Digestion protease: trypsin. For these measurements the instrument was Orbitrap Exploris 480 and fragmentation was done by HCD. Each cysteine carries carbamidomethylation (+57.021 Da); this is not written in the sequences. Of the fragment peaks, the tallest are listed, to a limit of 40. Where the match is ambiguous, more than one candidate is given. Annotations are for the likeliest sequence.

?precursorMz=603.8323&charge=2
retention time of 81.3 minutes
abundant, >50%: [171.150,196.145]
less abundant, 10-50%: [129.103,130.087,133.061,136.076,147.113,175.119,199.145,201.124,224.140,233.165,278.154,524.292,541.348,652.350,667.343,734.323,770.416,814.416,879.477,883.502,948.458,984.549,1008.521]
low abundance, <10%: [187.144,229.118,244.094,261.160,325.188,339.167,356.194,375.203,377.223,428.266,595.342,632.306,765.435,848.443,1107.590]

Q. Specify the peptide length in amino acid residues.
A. 10 residues in total.

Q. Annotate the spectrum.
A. 147.113 is y1 | 278.154 is y2 | 377.223 is y3 | 524.292 is y4 | 652.350 is y5 | 765.435 is y6 | 879.477 is y7 | 1008.521 is y8 | 1107.590 is y9 | 199.145 is b2 | 129.103 is y1-H2O | 130.087 is y1-NH3 | 171.150 is a2 | 201.124 is internal VE-CO | 229.118 is internal VE | 244.094 is internal EN | 356.194 is internal NLQ | 375.203 is internal QFV

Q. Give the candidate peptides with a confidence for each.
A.
1. VVENLQFVMK (confidence 0.99)

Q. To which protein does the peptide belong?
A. Beta-galactosidase (100302607, A0A8R2R023), residues 952 to 961; the same sequence is also encoded elsewhere (other genes: 1).

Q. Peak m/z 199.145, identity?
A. Assignment for m/z 199.145: b2, i.e. the first 2 residues (VV), charge 1+.

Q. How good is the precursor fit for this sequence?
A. Against the calculated m/z of 603.8312, the error is +1.8 ppm.

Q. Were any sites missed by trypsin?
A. No, none.